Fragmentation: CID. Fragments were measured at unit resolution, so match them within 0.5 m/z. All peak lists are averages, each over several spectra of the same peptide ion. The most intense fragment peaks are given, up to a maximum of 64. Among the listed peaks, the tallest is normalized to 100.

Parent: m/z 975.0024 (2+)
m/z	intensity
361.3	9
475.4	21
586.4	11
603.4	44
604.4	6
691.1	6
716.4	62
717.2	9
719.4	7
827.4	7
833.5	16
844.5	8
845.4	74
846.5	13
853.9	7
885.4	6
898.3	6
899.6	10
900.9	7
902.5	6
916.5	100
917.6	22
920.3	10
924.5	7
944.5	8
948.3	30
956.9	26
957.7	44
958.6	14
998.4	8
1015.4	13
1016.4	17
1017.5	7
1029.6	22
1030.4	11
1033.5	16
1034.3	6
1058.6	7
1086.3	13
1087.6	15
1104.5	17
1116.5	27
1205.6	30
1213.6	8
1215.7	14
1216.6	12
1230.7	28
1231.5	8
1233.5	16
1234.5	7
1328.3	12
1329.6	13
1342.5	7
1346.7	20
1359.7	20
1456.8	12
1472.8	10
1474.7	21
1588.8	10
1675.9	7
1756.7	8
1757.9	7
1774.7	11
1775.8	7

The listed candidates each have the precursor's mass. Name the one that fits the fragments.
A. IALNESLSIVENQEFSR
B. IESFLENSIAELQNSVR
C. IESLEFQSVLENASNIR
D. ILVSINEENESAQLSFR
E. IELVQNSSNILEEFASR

B - IESFLENSIAELQNSVR. Matched b and y ions per candidate: 2 for A, 23 for B, 7 for C, 2 for D and 2 for E.

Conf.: very strong, 99%
Marked peaks: 361.3 (y3), 475.4 (y4), 586.4 (y5-NH3), 603.4 (y5), 604.4 (y5 13C), 716.4 (y6), 719.4 (b6), 827.4 (y7-H2O), 833.5 (b7), 845.4 (y7), 846.5 (y7 13C), 853.9 (y15++), 898.3 (y8-H2O), 899.6 (y8-NH3), 902.5 (b8-H2O), 916.5 (y8), 917.6 (y8 13C), 920.3 (b8), 1015.4 (b9-H2O), 1016.4 (b9-NH3), 1017.5 (b9-NH3 13C), 1029.6 (y9), 1030.4 (y9 13C), 1033.5 (b9), 1034.3 (b9 13C), 1087.6 (b10-NH3), 1104.5 (b10), 1116.5 (y10), 1205.6 (a11), 1213.6 (y11-NH3), 1215.7 (b11-H2O), 1230.7 (y11), 1231.5 (y11 13C), 1233.5 (b11), 1234.5 (b11 13C), 1329.6 (b12-NH3), 1346.7 (b12), 1359.7 (y12), 1456.8 (b13-H2O), 1472.8 (y13), 1474.7 (b13), 1588.8 (b14), 1675.9 (b15), 1756.7 (b16-H2O), 1774.7 (b16), 1775.8 (b16 13C)